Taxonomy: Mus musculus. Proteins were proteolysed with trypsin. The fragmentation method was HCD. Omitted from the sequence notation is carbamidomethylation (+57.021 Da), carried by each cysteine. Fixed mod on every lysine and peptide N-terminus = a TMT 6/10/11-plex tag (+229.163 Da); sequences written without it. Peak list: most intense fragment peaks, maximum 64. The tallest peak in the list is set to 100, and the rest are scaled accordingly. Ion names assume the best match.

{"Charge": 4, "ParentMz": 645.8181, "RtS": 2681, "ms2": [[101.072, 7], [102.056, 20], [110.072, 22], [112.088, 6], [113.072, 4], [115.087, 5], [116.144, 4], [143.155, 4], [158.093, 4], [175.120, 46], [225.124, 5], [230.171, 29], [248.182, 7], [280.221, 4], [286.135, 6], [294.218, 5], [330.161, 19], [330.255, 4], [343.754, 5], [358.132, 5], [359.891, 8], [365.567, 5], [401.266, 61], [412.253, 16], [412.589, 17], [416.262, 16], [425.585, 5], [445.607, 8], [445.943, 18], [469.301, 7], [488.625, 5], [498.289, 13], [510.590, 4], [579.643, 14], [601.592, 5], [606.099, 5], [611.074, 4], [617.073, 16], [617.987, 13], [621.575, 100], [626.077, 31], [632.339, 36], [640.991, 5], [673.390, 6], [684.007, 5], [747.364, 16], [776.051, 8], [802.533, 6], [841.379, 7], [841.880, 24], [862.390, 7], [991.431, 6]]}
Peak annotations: 175.120 y1 +R | 416.262 y3 +LQ | 632.339 y5 +SE | 747.364 y6 +D | 862.390 y7 +D | 991.431 y8 +E | 294.218 b1++ +K | 343.754 b2++ +V | 401.266 b3++ +D | 365.567 b5+++ +HR | 158.093 y1-NH3 | 841.379 y15-H3PO4++ | 101.072 immonium Q | 102.056 immonium E | 110.072 immonium H | 112.088 immonium R-NH3 | 230.171 cleaved tag
Candidate: KVDHRAS[Phospho]GAEEDDSELQR
Confidence: 99%
PTMs: phosphorylation on S7; Monoisotopic mass: 2579.2383 Da; Mass error: +1.9 ppm; Share of listed intensity explained: 42%; Backbone bonds with an ion: 10 of 17; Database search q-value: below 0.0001; Protein: Nuclear cap-binding protein subunit 3 (Ncbp3, Q8BZR9); Taxon: Mus musculus; Neutral mass: 2579.243 Da